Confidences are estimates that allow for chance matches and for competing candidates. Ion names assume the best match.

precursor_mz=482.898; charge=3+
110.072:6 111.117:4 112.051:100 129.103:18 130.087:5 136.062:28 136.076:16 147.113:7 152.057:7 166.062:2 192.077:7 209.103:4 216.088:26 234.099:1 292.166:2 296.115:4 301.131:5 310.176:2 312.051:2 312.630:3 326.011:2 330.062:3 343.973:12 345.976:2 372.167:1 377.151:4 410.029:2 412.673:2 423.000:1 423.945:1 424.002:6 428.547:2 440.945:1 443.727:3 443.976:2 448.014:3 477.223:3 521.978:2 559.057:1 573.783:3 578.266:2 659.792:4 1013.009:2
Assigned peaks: none
Top candidate: not identified
Neutral mass: 1445.672 Da

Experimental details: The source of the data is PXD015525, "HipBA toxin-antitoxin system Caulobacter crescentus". Source organism: Caulobacter vibrioides NA1000. Protease for the digest: trypsin. The spectra come from Q Exactive, and fragmentation was by HCD.